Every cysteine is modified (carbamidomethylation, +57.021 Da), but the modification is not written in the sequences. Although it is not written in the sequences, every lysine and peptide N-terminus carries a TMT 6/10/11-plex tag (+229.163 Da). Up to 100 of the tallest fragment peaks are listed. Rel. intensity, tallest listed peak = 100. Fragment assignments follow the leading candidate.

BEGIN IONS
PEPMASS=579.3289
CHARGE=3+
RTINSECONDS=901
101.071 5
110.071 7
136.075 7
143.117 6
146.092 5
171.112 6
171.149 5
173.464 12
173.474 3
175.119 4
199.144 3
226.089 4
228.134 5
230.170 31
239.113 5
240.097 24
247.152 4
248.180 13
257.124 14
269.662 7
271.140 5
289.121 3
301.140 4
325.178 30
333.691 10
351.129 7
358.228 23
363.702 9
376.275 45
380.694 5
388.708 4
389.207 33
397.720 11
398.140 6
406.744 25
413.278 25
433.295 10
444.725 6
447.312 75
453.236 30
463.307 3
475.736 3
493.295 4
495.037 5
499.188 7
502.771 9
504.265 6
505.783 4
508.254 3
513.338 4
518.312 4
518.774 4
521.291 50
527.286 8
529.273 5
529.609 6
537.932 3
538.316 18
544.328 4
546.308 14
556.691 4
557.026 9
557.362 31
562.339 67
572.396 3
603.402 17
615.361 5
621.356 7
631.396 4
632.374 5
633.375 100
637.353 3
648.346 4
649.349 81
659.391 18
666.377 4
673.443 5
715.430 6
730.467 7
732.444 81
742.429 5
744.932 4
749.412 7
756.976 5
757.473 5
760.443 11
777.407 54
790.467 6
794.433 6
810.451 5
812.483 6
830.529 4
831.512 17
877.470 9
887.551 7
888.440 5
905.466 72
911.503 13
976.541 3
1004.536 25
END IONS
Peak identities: y1 +K at 376.275, y2 +A at 447.312, y3 +N[+0.9840] at 562.339, y4 +A at 633.375, y5 +V at 732.444, y6 +V at 831.512, b1 +Q at 358.228, b2 +Y at 521.291, b3 +Q at 649.349, b4 +Q at 777.407, b5 +Q at 905.466, b6 +V at 1004.536, y3-H2O at 544.328, y4-H2O at 615.361, b2-NH3 at 504.265, b5-NH3 at 888.440, a2 at 493.295, a3 at 621.356, a4 at 749.412, a5 at 877.470, a6 at 976.541, int. VA-CO at 143.117, int. VA at 171.112, int. VV-CO at 171.149, int. VV at 199.144, int. QV at 228.134, int. QQ at 257.124, immonium Q at 101.071, immonium Y at 136.075, intact tag at 230.170
ID: QYQQQVVAN[+0.9840]AK
Assignment confidence: 99%
Not ruled out: nothing close
Theoretical neutral mass: 1734.9670 Da | Explained intensity: 57% | Cleavages seen: 10 of 10 | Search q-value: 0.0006 | Species: Chaetomium thermophilum | Measured neutral mass: 1734.965 Da | Residues the ladder does not order: none

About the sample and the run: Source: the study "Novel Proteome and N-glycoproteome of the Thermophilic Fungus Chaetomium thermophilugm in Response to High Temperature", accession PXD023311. This one is from Thermochaetoides thermophila. Recorded for this sample: strain: CGMCC 3.17990; material: mycelium; medium: CCM medium; time: 3 days growth; temperature: 30, 50 and 55 °C mixed in one TMT set; fraction: 17. The proteins were cleaved with trypsin. The instrument in this experiment was Q Exactive Plus; ions were fragmented by HCD.